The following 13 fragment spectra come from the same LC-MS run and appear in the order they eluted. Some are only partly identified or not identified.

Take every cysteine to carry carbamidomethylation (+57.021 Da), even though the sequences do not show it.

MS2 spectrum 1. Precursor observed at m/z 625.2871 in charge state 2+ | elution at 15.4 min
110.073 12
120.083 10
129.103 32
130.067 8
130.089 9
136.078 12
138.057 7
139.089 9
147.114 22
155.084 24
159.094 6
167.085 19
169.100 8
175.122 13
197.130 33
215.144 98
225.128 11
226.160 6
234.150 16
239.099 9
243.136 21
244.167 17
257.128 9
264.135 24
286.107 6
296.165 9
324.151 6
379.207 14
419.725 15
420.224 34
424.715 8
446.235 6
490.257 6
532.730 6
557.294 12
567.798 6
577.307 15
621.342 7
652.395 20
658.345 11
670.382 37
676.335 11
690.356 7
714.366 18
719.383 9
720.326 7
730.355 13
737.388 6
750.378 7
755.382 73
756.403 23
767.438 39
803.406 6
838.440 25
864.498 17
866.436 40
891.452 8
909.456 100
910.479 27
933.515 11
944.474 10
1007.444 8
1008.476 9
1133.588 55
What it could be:
#1 EIAT[+79.9663]PTHWSK (prob. 99%)
Theoretical neutral mass: 1248.5540 Da; Order taken from the database: E1-I2, A3-T4
Matched peaks:
110.073,immonium H
129.103,y_1-H2O
130.089,y_1-NH3
147.114,y_1
159.094,immonium W
215.144,a_2
225.128,b_2-H2O
234.150,y_2
243.136,b_2
296.165,b_3-H2O
419.725,y_7-H3PO4^2+
420.224,y_3
557.294,y_4
658.345,y_5
737.388,y_6-H2O
755.382,y_6
838.440,y_7-H3PO4
909.456,y_8-H3PO4
1007.444,y_8

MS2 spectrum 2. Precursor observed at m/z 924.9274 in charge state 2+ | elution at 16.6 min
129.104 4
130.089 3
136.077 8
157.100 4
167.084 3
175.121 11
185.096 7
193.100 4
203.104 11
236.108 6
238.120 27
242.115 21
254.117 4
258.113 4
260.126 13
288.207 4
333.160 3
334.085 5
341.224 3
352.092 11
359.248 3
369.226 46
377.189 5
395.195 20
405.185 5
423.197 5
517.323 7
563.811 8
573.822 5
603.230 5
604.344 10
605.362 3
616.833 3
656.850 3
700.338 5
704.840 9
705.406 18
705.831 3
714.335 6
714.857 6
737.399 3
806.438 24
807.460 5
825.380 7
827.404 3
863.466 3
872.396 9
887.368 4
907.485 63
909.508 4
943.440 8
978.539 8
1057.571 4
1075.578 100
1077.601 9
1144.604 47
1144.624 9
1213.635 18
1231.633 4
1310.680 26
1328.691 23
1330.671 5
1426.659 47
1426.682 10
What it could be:
#1 TTGYPSS[+79.9663]PATTTSGTALR (prob. 98%)
Theoretical neutral mass: 1847.8302 Da; Order taken from the database: P5-S7, S13-T15
Matched peaks:
136.077,immonium Y
175.121,y_1
185.096,b_2-H2O
203.104,b_2
242.115,b_3-H2O
260.126,b_3
288.207,y_2
352.092,internal PSS[+79.9663]
359.248,y_3
395.195,a_4
405.185,b_4-H2O
423.197,b_4
604.344,y_6
704.840,y_14-H2O^2+
705.406,y_7
806.438,y_8
907.485,y_9
978.539,y_10
1057.571,y_11-H2O
1075.578,y_11
1144.604,y_12-H3PO4
1231.633,y_13-H3PO4
1328.691,y_14-H3PO4
1426.659,y_14

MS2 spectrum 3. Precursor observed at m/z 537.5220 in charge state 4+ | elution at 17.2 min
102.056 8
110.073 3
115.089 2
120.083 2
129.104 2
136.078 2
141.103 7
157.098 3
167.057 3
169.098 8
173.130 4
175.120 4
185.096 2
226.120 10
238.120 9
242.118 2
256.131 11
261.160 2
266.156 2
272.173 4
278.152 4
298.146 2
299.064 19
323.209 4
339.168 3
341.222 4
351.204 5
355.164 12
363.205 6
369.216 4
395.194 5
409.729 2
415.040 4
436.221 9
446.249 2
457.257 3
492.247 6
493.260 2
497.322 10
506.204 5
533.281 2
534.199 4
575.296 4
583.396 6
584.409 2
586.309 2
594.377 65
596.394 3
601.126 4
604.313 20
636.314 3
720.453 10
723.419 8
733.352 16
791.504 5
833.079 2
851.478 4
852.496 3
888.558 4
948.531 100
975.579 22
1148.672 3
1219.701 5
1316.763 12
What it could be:
#1 SAT[+79.9663]PPPAEPASLPQEPPKPR (prob. 55%)
#2 S[+79.9663]ATPPPAEPASLPQEPPKPR (prob. 40%)
Matched peaks (top candidate):
102.056,immonium E
141.103,internal PA-CO
169.098,internal PA
175.120,y_1
226.120,internal PQ
238.120,internal PAS-H2O
256.131,internal PAS
272.173,y_2
323.209,internal PPK
339.168,b_4-H3PO4
355.164,internal PQE
363.205,internal PPPA
369.216,internal PASL
395.194,internal PPAE
436.221,b_5-H3PO4
492.247,internal PPPAE
497.322,y_4
506.204,a_5
534.199,b_5
594.377,y_5
604.313,b_7-H3PO4
723.419,y_6
733.352,b_8-H3PO4
851.478,y_7
948.531,y_8

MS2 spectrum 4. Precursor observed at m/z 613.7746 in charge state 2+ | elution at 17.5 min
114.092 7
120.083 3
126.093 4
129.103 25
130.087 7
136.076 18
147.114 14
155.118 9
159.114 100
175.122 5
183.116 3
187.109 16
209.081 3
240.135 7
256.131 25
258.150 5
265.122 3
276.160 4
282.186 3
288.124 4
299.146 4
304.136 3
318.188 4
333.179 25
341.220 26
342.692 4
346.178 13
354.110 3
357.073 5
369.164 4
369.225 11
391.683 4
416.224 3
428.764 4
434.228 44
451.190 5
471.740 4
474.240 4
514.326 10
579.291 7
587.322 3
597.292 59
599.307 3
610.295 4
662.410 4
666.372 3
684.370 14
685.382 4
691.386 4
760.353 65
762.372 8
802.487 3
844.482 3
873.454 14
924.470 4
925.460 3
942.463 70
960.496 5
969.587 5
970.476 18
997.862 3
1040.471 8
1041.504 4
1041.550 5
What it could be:
#1 SVS[+79.9663]LYYTGEK (prob. 99%)
Theoretical neutral mass: 1225.5268 Da; Order taken from the database: S1-V2
Matched peaks:
129.103,y_1-H2O
130.087,y_1-NH3
136.076,immonium Y
147.114,y_1
159.114,a_2
187.109,b_2
256.131,b_3-H3PO4
258.150,y_2-H2O
265.122,internal YT
276.160,y_2
299.146,y_5^2+
333.179,y_3
354.110,b_3
416.224,y_4-H2O
434.228,y_4
471.740,y_8-H3PO4^2+
579.291,y_5-H2O
597.292,y_5
760.353,y_6
873.454,y_7
942.463,y_8-H3PO4

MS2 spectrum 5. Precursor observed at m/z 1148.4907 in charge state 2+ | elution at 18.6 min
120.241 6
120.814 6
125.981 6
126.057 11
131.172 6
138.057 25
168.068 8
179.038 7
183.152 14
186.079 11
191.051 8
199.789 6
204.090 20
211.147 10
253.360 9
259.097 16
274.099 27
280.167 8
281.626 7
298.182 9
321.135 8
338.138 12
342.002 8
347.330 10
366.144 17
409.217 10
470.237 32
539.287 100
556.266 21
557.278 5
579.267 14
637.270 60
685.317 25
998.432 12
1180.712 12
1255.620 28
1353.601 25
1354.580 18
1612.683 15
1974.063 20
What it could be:
#1 EEPLSEEEPCTSTAVPS[+79.9663]PEK (prob. 90%)
Theoretical neutral mass: 2294.9502 Da; Order taken from the database: P3-S5, P9-V15, P16-K20
Matched peaks:
183.152,internal PL-CO
211.147,internal PL
259.097,b_2
298.182,internal PLS
338.138,b_3-H2O
539.287,y_5-H3PO4
556.266,b_5
637.270,y_5
685.317,b_6
1255.620,y_12-H3PO4
1353.601,y_12

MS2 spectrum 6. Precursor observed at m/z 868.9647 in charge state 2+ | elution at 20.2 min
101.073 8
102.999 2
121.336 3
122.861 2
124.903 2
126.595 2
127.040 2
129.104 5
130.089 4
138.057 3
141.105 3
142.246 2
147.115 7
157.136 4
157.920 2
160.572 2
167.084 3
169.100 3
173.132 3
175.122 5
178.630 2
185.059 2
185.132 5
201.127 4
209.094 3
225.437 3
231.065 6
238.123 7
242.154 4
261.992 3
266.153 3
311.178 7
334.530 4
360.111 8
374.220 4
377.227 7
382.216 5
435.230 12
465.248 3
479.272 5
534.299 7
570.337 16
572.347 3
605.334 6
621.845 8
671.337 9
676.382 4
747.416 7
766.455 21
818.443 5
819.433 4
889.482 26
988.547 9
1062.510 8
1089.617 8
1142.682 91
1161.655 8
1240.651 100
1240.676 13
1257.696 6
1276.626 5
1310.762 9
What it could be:
#1 LSQPAPPIS[+79.9663]PVPVAQR (prob. 90%)
Theoretical neutral mass: 1735.9022 Da; Order taken from the database: L1-S2, Q3-A5, P6-S9, P10-V11, P12-V13, A14-Q15
Matched peaks:
101.073,immonium Q
141.105,internal PA-CO
169.100,internal PA
173.132,a_2
175.122,y_1
201.127,b_2
266.153,internal PAP
311.178,b_3-H2O
374.220,y_3
479.272,b_5-H2O
570.337,y_5
766.455,y_7
1142.682,y_11-H3PO4
1240.651,y_11
1310.762,y_13-H3PO4

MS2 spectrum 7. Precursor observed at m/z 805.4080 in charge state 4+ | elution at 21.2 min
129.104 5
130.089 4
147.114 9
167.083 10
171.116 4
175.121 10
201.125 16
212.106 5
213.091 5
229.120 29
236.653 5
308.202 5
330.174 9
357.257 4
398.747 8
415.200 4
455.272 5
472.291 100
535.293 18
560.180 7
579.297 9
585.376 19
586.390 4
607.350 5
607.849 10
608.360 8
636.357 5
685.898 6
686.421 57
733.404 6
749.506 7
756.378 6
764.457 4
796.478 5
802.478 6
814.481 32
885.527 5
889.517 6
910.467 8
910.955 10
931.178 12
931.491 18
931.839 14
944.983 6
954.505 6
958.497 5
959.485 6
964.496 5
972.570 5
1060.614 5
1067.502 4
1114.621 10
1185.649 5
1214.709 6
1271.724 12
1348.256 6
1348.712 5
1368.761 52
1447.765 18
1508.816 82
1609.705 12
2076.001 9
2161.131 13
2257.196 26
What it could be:
#1 VETPPLSAS[+79.9663]PPQQRPPGPGTGDSAQTLPSLR (prob. 60%)
#2 VETPPLS[+79.9663]ASPPQQRPPGPGTGDSAQTLPSLR (prob. 15%)
#3 VETPPLSASPPQQRPPGPGTGDS[+79.9663]AQTLPSLR (prob. 5%)
Matched peaks (top candidate):
175.121,y_1
201.125,a_2
212.106,internal GPG
229.120,b_2
236.653,y_4^2+
308.202,internal PPL
330.174,b_3
398.747,y_7-H2O^2+
455.272,y_4-NH3
472.291,y_4
535.293,y_10-H2O^2+
585.376,y_5
686.421,y_6
796.478,y_7-H2O
814.481,y_7
885.527,y_8
959.485,y_19-NH3^2+
972.570,y_9
2257.196,y_22

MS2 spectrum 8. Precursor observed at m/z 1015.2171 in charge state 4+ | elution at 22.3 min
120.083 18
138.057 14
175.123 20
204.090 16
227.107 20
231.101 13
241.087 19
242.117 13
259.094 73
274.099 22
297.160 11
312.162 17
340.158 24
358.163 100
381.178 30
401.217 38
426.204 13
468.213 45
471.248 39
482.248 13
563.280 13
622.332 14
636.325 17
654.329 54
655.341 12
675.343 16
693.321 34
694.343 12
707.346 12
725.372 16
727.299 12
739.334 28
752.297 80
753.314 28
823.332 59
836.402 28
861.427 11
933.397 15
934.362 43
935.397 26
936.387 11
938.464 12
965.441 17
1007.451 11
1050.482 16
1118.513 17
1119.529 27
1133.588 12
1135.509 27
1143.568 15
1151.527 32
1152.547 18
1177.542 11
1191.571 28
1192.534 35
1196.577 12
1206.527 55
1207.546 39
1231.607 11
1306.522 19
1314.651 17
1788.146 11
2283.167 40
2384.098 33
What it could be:
#1 EEVIPGSPEPCPGQQAPGPEPSQPAQELTVQAPSS[+79.9663]PER (prob. 75%)
#2 EEVIPGSPEPCPGQQAPGPEPSQPAQELTVQAPS[+79.9663]SPER (prob. 15%)
Matched peaks (top candidate):
175.123,y_1
231.101,a_2
241.087,b_2-H2O
242.117,internal PGS
259.094,b_2
297.160,internal QAP
340.158,b_3-H2O
358.163,b_3
381.178,internal PGPE
401.217,y_3
426.204,internal PAQE
468.213,internal PGSPE
471.248,b_4
654.329,y_6-H3PO4
694.343,b_7-H2O
725.372,y_7-H3PO4
752.297,y_6
823.332,y_7
836.402,y_15-H2O^2+
933.397,y_8-H2O
934.362,y_8-NH3
938.464,b_9
1050.482,y_9
1151.527,y_10
1177.542,b_11-H2O
1191.571,y_22^2+

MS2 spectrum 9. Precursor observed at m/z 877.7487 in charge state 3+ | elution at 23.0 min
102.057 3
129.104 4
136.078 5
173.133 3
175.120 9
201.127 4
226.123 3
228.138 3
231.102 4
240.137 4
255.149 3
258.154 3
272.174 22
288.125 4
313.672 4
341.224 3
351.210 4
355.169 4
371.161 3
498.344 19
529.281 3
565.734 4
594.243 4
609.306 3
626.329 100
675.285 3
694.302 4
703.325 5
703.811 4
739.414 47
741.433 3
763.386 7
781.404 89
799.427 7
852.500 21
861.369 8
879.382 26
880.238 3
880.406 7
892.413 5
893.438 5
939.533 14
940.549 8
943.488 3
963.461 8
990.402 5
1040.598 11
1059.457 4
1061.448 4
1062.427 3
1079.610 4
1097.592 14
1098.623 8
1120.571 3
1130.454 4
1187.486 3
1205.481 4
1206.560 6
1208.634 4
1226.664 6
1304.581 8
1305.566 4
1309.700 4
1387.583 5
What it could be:
#1 APLS[+79.9663]PEGEEASGVTEGTSILPQEPR (prob. 99%)
Theoretical neutral mass: 2630.2113 Da; Order taken from the database: A1-E6, G7-G12, V13-E15, G16-T17, Q22-E23
Matched peaks:
102.057,immonium E
175.120,y_1
201.127,internal VT
255.149,y_2-NH3
272.174,y_2
313.672,y_5^2+
351.210,b_4-H3PO4
529.281,y_4
609.306,y_5-NH3
626.329,y_5
675.285,b_6
739.414,y_6
852.500,y_7
892.413,b_9-H3PO4
939.533,y_8
1097.592,y_10
1130.454,b_11-H2O
1205.481,b_12
1208.634,y_11-H2O
1387.583,b_14-H2O

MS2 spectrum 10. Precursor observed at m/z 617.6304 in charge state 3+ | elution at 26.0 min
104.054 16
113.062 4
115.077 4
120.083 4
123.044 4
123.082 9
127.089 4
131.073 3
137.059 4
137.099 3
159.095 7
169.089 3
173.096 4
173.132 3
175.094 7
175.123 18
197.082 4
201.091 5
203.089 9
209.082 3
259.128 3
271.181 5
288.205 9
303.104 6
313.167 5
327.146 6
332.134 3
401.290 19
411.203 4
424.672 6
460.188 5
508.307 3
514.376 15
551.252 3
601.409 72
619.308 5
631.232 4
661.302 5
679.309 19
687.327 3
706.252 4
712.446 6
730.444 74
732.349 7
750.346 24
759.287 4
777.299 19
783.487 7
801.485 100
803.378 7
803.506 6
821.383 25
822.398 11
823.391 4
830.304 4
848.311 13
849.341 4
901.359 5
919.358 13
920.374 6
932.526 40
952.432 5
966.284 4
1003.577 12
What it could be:
#1 GPS[+79.9663]PETGAAAMAESIIIR (prob. 85%)
#2 GPSPET[+79.9663]GAAAMAESIIIR (prob. 15%)
Theoretical neutral mass: 1849.8645 Da; Order taken from the database: G1-G7
Matched peaks (top candidate):
104.054,immonium M
127.089,a_2
175.123,y_1
271.181,y_2-NH3
288.205,y_2
401.290,y_3
514.376,y_4
551.252,b_6-H3PO4
601.409,y_5
679.309,b_8-H3PO4
706.252,b_7
712.446,y_6-H2O
730.444,y_6
750.346,b_9-H3PO4
759.287,b_8-H2O
777.299,b_8
783.487,y_7-H2O
801.485,y_7
821.383,b_10-H3PO4
830.304,b_9-H2O
848.311,b_9
901.359,b_10-H2O
919.358,b_10
932.526,y_8
952.432,b_11-H3PO4
1003.577,y_9

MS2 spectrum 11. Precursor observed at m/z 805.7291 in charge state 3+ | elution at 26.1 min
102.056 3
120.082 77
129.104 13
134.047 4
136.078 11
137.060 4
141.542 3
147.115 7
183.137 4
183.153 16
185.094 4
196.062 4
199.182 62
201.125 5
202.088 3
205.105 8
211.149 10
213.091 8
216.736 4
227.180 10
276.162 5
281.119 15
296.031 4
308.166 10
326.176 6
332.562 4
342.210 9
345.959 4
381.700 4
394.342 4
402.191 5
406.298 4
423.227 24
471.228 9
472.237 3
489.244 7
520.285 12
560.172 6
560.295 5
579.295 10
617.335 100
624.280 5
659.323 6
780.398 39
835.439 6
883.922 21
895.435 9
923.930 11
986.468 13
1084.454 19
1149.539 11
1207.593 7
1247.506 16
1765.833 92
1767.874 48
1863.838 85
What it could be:
#1 IIDPLPPIDHS[+79.9663]EIDYPPFEK (prob. 90%)
Theoretical neutral mass: 2414.1447 Da; Order taken from the database: P4-L5, P6-I13
Matched peaks:
102.056,immonium E
120.082,immonium F
129.104,y_1-H2O
136.078,immonium Y
147.115,y_1
183.153,internal PL-CO
185.094,internal DP-CO
199.182,a_2
211.149,internal PL
213.091,internal DP
227.180,b_2
276.162,y_2
326.176,internal IDP
342.210,b_3
381.700,y_6-H2O^2+
423.227,y_3
471.228,internal PPFE
489.244,internal IDYP
520.285,y_4
617.335,y_5
780.398,y_6
895.435,y_7
923.930,y_15-NH3^2+
1765.833,y_15-H3PO4
1863.838,y_15

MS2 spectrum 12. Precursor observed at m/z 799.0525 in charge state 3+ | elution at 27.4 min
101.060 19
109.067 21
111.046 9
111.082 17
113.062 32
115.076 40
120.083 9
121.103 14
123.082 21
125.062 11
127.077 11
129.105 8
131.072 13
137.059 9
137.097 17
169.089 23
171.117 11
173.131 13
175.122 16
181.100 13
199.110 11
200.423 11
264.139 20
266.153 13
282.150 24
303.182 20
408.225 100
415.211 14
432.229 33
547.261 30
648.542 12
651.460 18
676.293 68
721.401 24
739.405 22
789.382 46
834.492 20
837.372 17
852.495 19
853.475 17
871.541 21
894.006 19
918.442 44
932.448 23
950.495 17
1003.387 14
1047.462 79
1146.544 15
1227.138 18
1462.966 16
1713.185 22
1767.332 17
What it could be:
#1 TPS[+79.9663]VTSLALPTTVEELEDEGAR (prob. 35%)
#2 TPSVTS[+79.9663]LALPTTVEELEDEGAR (prob. 20%)
#3 T[+79.9663]PSVTSLALPTTVEELEDEGAR (prob. 15%)
#4 TPSVT[+79.9663]SLALPTTVEELEDEGAR (prob. 15%)
Matched peaks (top candidate):
171.117,a_2
175.122,y_1
181.100,b_2-H2O
199.110,b_2
303.182,y_3
432.229,y_4
547.261,y_5
676.293,y_6
739.405,b_8-H3PO4
789.382,y_7
837.372,b_8
852.495,b_9-H3PO4
918.442,y_8
932.448,b_9-H2O
1047.462,y_9
1146.544,y_10

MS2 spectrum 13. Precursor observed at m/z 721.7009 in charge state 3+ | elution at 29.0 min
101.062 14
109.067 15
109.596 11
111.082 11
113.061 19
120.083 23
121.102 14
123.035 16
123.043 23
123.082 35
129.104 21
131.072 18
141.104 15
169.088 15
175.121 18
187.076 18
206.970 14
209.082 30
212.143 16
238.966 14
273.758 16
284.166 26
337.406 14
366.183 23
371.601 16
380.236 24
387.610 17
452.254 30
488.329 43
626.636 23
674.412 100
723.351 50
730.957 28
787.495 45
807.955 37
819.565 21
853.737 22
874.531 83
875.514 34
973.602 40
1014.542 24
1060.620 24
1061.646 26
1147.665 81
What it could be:
#1 TS[+79.9663]LPAPGPNTSSVSLWSILR (prob. 65%)
#2 T[+79.9663]SLPAPGPNTSSVSLWSILR (prob. 25%)
Matched peaks (top candidate):
175.121,y_1
284.166,b_3-H3PO4
366.183,internal PGPN
452.254,b_5-H3PO4
488.329,y_4
674.412,y_5
787.495,y_6
874.531,y_7
973.602,y_8
1060.620,y_9
1147.665,y_10

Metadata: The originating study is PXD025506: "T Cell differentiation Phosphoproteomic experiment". Sample origin: Mus musculus. Cells lysed in SDS, S-trap digestion with trypsin, C18 desalting, Fe-NTA phosphopeptide enrichment on AssayMAP Bravo; nanoACQUITY C18 100-min gradient, Q Exactive positive mode DDA, PEAKS label-free quantitation. The sample: strain: D10.G4.1 T cell line; material: CD4+ T cells; time: 10 min; medium: RPMI 1640 with 10% fetal bovine serum and IL-2; extract: Fe-NTA phosphopeptide enrichment of tryptic digest. Digestion enzyme: trypsin. What were the spectra measured on? Q Exactive HF.